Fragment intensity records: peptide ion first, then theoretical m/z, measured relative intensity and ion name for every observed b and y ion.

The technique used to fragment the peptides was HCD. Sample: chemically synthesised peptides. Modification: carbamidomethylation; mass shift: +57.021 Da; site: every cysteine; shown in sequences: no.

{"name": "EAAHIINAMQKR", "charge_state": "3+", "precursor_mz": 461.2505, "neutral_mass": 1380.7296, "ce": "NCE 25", "peak_mz": [175.119,201.087,281.660,303.214,317.179,374.200,375.201,409.183,430.742,431.272,487.284,522.267,555.814,562.313,591.332,626.851,633.350,635.351,747.393,749.394,820.431,860.477], "intensity": [13.3,20.0,20.0,20.0,26.7,26.7,6.7,20.0,53.3,100.0,86.7,20.0,73.3,60.0,86.7,20.0,33.3,6.7,33.3,13.3,20.0,13.3], "ion": ["y1","b2","y4 2+","y2","y5 2+","y6 2+","b7 2+","b4","y7 2+","y3","y8 2+","b5","y9 2+","y4","y10 2+","y11 2+","y5","b6","y6","b7","b8","y7"]}

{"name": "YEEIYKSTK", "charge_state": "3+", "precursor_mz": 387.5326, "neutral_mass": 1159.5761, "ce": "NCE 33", "peak_mz": [147.113,248.160,293.113,313.679,335.193,370.221,422.156,434.742,463.287,499.264,535.240,626.351,739.435,868.477], "intensity": [68.0,24.0,30.0,20.0,100.0,13.0,20.0,3.0,60.0,3.0,3.0,100.0,34.0,6.0], "ion": ["y1","y2","b2","y5 2+","y3","y6 2+","b3","y7 2+","y4","y8 2+","b4","y5","y6","y7"]}

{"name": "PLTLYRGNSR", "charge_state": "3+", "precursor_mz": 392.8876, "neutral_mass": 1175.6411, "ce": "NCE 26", "peak_mz": [175.119,211.144,312.192,376.694,433.236,483.759,540.301], "intensity": [1.0,5.0,1.0,3.0,8.0,100.0,84.0], "ion": ["y1","b2","b3","y6 2+","y7 2+","y8 2+","y9 2+"]}

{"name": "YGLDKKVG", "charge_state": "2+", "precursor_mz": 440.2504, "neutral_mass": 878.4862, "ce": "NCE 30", "peak_mz": [175.108,221.092,289.153,303.203,330.208,334.176,358.719,402.734,431.298,449.203,546.325,659.409,705.393,716.430], "intensity": [29.0,54.0,4.0,22.0,43.0,10.0,100.0,79.0,30.0,22.0,47.0,32.0,41.0,76.0], "ion": ["y2","b2","b5 2+","y3","y6 2+","b3","y7 2+","b7 2+","y4","b4","y5","y6","b6","y7"]}

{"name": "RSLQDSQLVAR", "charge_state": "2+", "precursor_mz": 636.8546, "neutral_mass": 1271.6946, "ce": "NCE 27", "peak_mz": [175.119,244.140,246.156,344.175,345.224,357.224,408.204,458.309,458.746,464.746,485.283,514.280,549.799,586.367,600.310,673.399,687.342,788.426,815.401,916.485,928.485,1027.553,1029.569,1098.590,1116.601], "intensity": [37.0,2.0,4.0,2.0,2.0,1.0,6.0,2.0,1.0,10.0,5.0,5.0,2.0,2.0,97.0,100.0,3.0,7.0,13.0,3.0,17.0,13.0,5.0,24.0,18.0], "ion": ["y1","b2","y2","b6 2+","y3","b3","b7 2+","y4","y8 2+","b8 2+","b4","b9 2+","b10 2+","y5","b5","y6","b6","y7","b7","y8","b8","b9","y9","b10","y10"]}

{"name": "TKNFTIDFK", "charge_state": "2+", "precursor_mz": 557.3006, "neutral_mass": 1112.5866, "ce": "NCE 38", "peak_mz": [147.113,230.150,294.181,344.193,409.208,491.261,506.777,522.292,623.340,770.408,820.420,884.451,1012.546], "intensity": [45.0,28.0,100.0,21.0,41.0,3.0,2.0,18.0,24.0,18.0,2.0,32.0,2.0], "ion": ["y1","b2","y2","b3","y3","b4","y8 2+","y4","y5","y6","b7","y7","y8"]}

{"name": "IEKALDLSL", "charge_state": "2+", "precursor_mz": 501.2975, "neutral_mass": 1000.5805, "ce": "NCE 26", "peak_mz": [132.102,219.134,243.134,332.218,335.692,371.229,392.234,435.750,442.266,447.245,555.350,560.329,631.366,670.377,759.461,783.461,870.493,888.504], "intensity": [54.0,100.0,24.0,4.0,3.0,4.0,10.0,21.0,7.0,4.0,17.0,2.0,2.0,34.0,47.0,53.0,49.0,32.0], "ion": ["y1","y2","b2","y3","b6 2+","b3","b7 2+","b8 2+","b4","y4","b5","y5","y6","b6","y7","b7","b8","y8"]}

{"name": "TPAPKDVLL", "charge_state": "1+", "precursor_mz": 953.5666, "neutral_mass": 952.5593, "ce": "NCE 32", "peak_mz": [270.145,367.198,495.293,610.320,684.429,709.388,755.466,822.472,852.519], "intensity": [9.0,6.0,12.0,37.0,100.0,62.0,17.0,42.0,9.0], "ion": ["b3","b4","b5","b6","y6","b7","y7","b8","y8"]}

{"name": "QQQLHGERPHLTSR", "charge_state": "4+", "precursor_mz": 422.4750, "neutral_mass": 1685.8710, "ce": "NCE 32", "peak_mz": [175.119,238.645,257.124,262.151,307.174,351.525,355.701,363.199,397.211,433.751,434.906,476.283,498.267,526.783,595.313,613.342,651.855,710.394,715.884], "intensity": [8.0,1.0,3.0,4.0,2.0,5.0,4.0,21.0,52.0,6.0,7.0,14.0,7.0,100.0,41.0,2.0,8.0,9.0,1.0], "ion": ["y1","y4 2+","b2","y2","y5 2+","y9 3+","y6 2+","y3","y10 3+","y7 2+","y11 3+","y4","b4","y9 2+","y10 2+","y5","y11 2+","y6","y12 2+"]}

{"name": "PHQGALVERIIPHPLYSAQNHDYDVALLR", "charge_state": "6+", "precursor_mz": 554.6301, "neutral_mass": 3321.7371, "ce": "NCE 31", "peak_mz": [175.119,182.092,201.147,210.603,235.119,236.666,246.122,288.203,302.664,330.182,363.178,367.877,401.287,405.572,420.199,472.324,483.609,491.236,494.770,515.960,551.312,553.654,571.393,604.320,607.854,608.009,625.651,637.020,656.380,660.699,672.339,686.420,703.389,707.857,724.910,741.399,751.373,779.078,829.978,832.905,849.483,889.447,918.125,937.973,964.510,1101.569,1214.700], "intensity": [37.0,7.0,5.0,18.0,100.0,4.0,7.0,62.0,1.0,2.0,14.0,1.0,96.0,2.0,29.0,81.0,19.0,37.0,14.0,3.0,29.0,14.0,28.0,9.0,50.0,8.0,28.0,4.0,23.0,3.0,5.0,19.0,4.0,11.0,30.0,5.0,25.0,2.0,2.0,55.0,26.0,17.0,7.0,22.0,27.0,8.0,7.0], "ion": ["y1","b3 2+","y3 2+","b4 2+","b2","y4 2+","b5 2+","y2","b6 2+","b9 3+","b3","b10 3+","y3","b11 3+","b4","y4","b13 3+","b5","b9 2+","b14 3+","b10 2+","b15 3+","y5","b6","b11 2+","b16 3+","y16 3+","b17 3+","b12 2+","b18 3+","y11 2+","y6","b7","y12 2+","b13 2+","b20 3+","y13 2+","y20 3+","b15 2+","y14 2+","y7","y15 2+","b24 3+","y16 2+","y8","y9","b11"]}

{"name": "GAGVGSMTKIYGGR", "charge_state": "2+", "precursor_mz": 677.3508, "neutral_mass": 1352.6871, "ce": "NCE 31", "peak_mz": [175.119,186.087,285.156,289.162,452.225,506.766,535.277,565.309,584.811,613.322,648.840,693.404,794.452,902.476,925.492,1012.524,1069.546,1225.636], "intensity": [18.2,27.3,13.6,13.6,31.8,18.2,45.5,22.7,22.7,59.1,13.6,18.2,36.4,9.1,27.3,31.8,100.0,9.1], "ion": ["y1","b3","b4","y3","y4","y9 2+","y10 2+","y5","y11 2+","y12 2+","y13 2+","y6","y7","b10","y8","y9","y10","y12"]}

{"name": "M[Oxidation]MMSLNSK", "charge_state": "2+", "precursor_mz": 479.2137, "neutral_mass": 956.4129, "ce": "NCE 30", "peak_mz": [147.113,234.145,279.083,348.188,410.124,461.272,548.304,679.344,810.385], "intensity": [16.0,21.0,27.0,22.0,16.0,18.0,73.0,100.0,29.0], "ion": ["y1","y2","b2","y3","b3","y4","y5","y6","y7"]}

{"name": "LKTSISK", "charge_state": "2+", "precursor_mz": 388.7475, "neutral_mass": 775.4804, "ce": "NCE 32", "peak_mz": [147.113,234.145,242.186,332.205,347.229,434.261,535.309,663.404], "intensity": [46.0,61.0,15.0,17.0,20.0,20.0,100.0,37.0], "ion": ["y1","y2","b2","y6 2+","y3","y4","y5","y6"]}

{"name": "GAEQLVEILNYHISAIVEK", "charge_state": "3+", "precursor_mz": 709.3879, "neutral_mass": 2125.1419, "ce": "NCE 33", "peak_mz": [129.066,147.113,258.108,276.155,375.224,386.167,448.764,488.308,499.251,530.295,559.345,587.317,598.320,643.859,646.377,700.401,727.362,759.461,764.922,784.409,814.456,870.998,896.520,926.004,1059.583,1173.626,1286.710,1399.794,1528.837], "intensity": [66.0,33.0,100.0,39.0,43.0,29.0,16.0,13.0,28.0,12.0,13.0,23.0,9.0,54.0,51.0,47.0,3.0,36.0,71.0,2.0,73.0,30.0,56.0,6.0,32.0,41.0,31.0,8.0,6.0], "ion": ["b2","y1","b3","y2","y3","b4","y8 2+","y4","b5","y9 2+","y5","y10 2+","b6","y11 2+","y6","y12 2+","b7","y7","y13 2+","b14 2+","y14 2+","y15 2+","y8","b17 2+","y9","y10","y11","y12","y13"]}